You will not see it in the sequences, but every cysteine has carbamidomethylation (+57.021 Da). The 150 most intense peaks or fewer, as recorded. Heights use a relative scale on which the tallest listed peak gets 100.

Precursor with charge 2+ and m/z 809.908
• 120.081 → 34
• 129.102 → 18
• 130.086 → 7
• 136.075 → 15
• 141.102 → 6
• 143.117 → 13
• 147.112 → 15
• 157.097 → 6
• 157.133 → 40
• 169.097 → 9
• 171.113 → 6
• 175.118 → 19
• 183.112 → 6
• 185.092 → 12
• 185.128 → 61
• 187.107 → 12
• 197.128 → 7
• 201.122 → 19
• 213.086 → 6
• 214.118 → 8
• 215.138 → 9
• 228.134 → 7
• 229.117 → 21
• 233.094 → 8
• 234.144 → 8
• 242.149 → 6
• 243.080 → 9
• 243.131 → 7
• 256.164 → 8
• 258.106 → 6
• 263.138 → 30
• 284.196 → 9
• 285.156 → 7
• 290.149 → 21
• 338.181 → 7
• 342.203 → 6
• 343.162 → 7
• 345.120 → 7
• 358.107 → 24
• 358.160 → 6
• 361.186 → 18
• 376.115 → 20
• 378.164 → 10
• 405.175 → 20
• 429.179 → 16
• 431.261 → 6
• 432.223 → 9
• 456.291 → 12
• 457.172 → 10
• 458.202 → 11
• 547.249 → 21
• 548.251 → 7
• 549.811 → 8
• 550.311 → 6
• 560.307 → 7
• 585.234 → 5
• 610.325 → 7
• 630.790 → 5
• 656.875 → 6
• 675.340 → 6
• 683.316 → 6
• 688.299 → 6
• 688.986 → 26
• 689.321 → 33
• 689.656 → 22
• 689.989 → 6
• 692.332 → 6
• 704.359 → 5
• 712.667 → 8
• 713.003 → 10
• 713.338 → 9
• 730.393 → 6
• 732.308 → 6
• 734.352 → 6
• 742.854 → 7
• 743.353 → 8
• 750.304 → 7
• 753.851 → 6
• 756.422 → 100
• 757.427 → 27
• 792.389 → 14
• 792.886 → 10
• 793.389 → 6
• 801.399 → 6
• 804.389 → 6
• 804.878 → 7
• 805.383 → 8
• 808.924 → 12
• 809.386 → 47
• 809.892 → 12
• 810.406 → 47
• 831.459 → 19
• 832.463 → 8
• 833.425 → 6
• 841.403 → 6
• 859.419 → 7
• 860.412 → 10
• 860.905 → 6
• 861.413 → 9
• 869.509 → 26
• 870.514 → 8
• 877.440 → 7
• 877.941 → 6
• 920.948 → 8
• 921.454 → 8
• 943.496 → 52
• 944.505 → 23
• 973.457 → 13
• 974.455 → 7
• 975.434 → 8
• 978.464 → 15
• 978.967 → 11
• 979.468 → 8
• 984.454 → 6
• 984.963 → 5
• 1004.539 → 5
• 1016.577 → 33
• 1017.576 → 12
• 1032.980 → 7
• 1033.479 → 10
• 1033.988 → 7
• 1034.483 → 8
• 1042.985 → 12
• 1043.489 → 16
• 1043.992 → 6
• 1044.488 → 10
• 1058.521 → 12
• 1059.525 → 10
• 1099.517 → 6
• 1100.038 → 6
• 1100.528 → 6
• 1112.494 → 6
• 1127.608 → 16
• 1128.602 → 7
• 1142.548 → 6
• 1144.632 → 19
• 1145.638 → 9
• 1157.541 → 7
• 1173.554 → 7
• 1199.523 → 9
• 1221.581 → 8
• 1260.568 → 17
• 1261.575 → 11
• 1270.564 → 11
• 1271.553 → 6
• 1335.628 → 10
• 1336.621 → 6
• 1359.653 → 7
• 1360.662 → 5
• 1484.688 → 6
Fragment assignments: 147.112 -> y(1), 431.261 -> y(4), 560.307 -> y(5), 756.422 -> y(7), 869.509 -> y(8), 1016.577 -> y(9), 1144.632 -> y(10), 376.115 -> b(3), 750.304 -> b(6), 129.102 -> y(1)-H2O, 130.086 -> y(1)-NH3, 1127.608 -> y(10)-NH3, 243.080 -> b(2)-H2O, 358.107 -> b(3)-H2O, 457.172 -> b(4)-H2O, 585.234 -> b(5)-H2O, 732.308 -> b(6)-H2O, 233.094 -> a(2), 801.399 -> p-NH3++, 285.156 -> internal QGV, 343.162 -> internal DVQ, 120.081 -> immonium F, 757.427 -> y(7) iso1, 870.514 -> y(8) iso1, 1017.576 -> y(9) iso1, 1128.602 -> y(10)-NH3 iso1, 1145.638 -> y(10) iso1
Candidate: EMDVQFIPVEQGVK (0.99)
PTMs: none; Elemental formula: C72H115N17O23S; Monoisotopic mass: 1617.8072 Da; Share of listed intensity explained: 25%; Backbone bonds with an ion: 8 of 13; Measured neutral mass: 1617.801 Da; Order taken from the database: E1-D3, P8-V9, Q11-V13
Likely co-fragmented peptide: IDIEDSGIVTIASHDGAAADEAQK/3 at m/z 809.39, with 229.117 -> b(2), 342.203 -> b(3), 860.412 -> y(9), 975.434 -> y(10), 1112.494 -> y(11), 1199.523 -> y(12), 1270.564 -> y(13), 1484.688 -> y(15)

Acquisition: Sample details: organism: Synechococcus; treatment: cyanophage infection. The enzyme used for digestion was trypsin. Spectra were acquired by HCD fragmentation; the instrument was Q Exactive.